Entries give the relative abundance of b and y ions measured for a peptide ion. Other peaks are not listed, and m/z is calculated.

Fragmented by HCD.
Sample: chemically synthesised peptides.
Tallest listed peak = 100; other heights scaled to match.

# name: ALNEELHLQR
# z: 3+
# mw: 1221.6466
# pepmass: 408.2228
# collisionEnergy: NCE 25
mass,norm. int. (%),label
175.119,3,y1
185.128,12,b2
277.164,4,y4++
303.178,4,y2
333.706,4,y5++
398.227,5,y6++
416.262,9,y3
462.749,12,y7++
519.770,100,y8++
553.320,15,y4
576.312,13,y9++
666.405,8,y5
795.447,8,y6
$$$$

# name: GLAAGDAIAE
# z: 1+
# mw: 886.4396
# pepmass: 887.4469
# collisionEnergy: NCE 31
mass,norm. int. (%),label
148.060,3,y1
171.113,15,b2
219.098,14,y2
242.150,56,b3
313.187,47,b4
332.182,4,y3
370.208,6,b5
485.235,53,b6
556.273,100,b7
646.304,3,y7
669.357,25,b8
740.394,6,b9
$$$$

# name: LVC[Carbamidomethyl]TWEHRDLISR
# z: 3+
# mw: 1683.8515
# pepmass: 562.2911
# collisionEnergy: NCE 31
mass,norm. int. (%),label
175.119,10,y1
213.160,10,b2
262.151,1,y2
373.190,2,b3
380.227,2,y6++
448.757,11,y7++
488.319,4,y4
513.278,5,y8++
603.346,2,y5
606.318,12,y9++
656.841,23,y10++
736.857,100,y11++
786.391,21,y12++
$$$$

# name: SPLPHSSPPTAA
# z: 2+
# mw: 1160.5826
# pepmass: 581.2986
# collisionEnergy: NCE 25
mass,norm. int. (%),label
161.092,68,y2
185.092,18,b2
298.176,24,b3
359.193,18,y4
402.206,30,b8++
450.732,32,b9++
456.245,72,y5
501.256,94,b10++
532.288,9,b5
536.775,100,b11++
619.320,11,b6
706.352,53,b7
803.405,14,b8
864.421,41,y9
900.457,4,b9
977.505,9,y10
1001.505,73,b10
1072.542,9,b11
$$$$

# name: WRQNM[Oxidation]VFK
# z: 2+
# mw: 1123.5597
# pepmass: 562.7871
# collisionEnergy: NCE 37
mass,norm. int. (%),label
147.113,90,y1
293.148,17,b4++
294.181,100,y2
343.188,17,b2
366.666,64,b5++
393.250,8,y3
416.200,3,b6++
471.246,8,b3
540.285,4,y4
585.289,50,b4
654.328,1,y5
732.325,56,b5
782.387,2,y6
831.393,33,b6
978.461,10,b7
$$$$

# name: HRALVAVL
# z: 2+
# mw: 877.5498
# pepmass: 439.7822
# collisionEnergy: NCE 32
mass,norm. int. (%),label
132.102,15,y1
231.170,8,y2
239.648,5,b4++
289.182,19,b5++
294.167,2,b2
324.701,41,b6++
365.204,2,b3
374.235,4,b7++
478.288,10,b4
577.357,25,b5
648.394,100,b6
747.462,18,b7
$$$$

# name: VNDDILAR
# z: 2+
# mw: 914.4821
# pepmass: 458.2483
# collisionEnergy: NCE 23
mass,norm. int. (%),label
175.119,9,y1
214.119,37,b2
246.156,16,y2
329.146,9,b3
359.240,39,y3
408.714,12,y7++
444.173,7,b4
472.324,23,y4
557.257,4,b5
587.351,25,y5
702.378,100,y6
816.421,61,y7
$$$$

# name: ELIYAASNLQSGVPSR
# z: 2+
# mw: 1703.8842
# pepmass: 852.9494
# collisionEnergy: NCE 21
mass,norm. int. (%),label
175.119,5,y1
243.134,18,b2
356.218,17,b3
359.204,100,y3
519.281,6,b4
558.294,4,y11++
590.318,10,b5
593.812,6,y12++
602.326,17,y6
661.356,12,b6
675.344,23,y13++
730.384,17,y7
731.886,10,y14++
748.388,6,b7
843.468,8,y8
957.511,34,y9
975.515,7,b9
1044.543,37,y10
1115.580,43,y11
1186.617,27,y12
1346.695,38,b13
1349.681,27,y13
$$$$

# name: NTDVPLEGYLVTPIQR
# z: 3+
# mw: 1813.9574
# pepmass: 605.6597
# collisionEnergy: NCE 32
mass,norm. int. (%),label
175.119,41,y1
216.098,100,b2
303.178,11,y2
331.125,54,b3
416.262,5,y3
430.193,16,b4
513.314,9,y4
614.362,17,y5
693.393,8,y12++
713.430,26,y6
769.373,5,b7
826.515,17,y7
1046.599,14,y9
1175.642,13,y10
$$$$

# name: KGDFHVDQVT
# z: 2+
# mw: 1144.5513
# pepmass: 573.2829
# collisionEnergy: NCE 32
mass,norm. int. (%),label
110.071,7,immonium H
120.066,13,y1
186.124,2,b2
219.134,15,y2
293.143,5,b5++
301.151,4,b3
342.677,4,b6++
347.193,2,y3
400.190,44,b7++
448.219,4,b4
462.219,1,y4
464.220,100,b8++
513.754,20,b9++
585.278,29,b5
684.346,23,b6
698.347,3,y6
799.373,46,b7
927.432,52,b8
1017.464,4,y9
1026.500,6,b9
$$$$

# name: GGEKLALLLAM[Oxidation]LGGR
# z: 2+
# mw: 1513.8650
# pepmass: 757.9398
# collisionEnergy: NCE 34
mass,norm. int. (%),label
115.050,5,b2
175.119,8,y1
232.140,3,y2
244.093,8,b3
289.162,10,y3
335.200,1,b7++
372.188,20,b4
402.246,9,y4
485.272,66,b5
549.281,9,y5
556.309,62,b6
557.320,9,b11++
620.318,30,y6
636.397,6,y12++
642.373,2,b13++
669.393,71,b7
733.403,36,y7
782.477,67,b8
846.487,46,y8
895.561,62,b9
959.571,37,y9
966.598,100,b10
1030.608,62,y10
1113.634,1,b11
1143.692,29,y11
1271.787,1,y12
$$$$

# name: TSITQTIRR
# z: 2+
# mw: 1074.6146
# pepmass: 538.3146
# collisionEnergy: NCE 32
mass,norm. int. (%),label
175.119,100,y1
189.087,43,b2
302.171,12,b3
331.220,7,y2
337.209,9,y5++
387.733,20,y6++
403.219,13,b4
444.275,25,y7++
487.791,45,y8++
545.352,15,y4
673.410,10,y5
774.458,33,y6
887.542,8,y7
901.510,48,b8
$$$$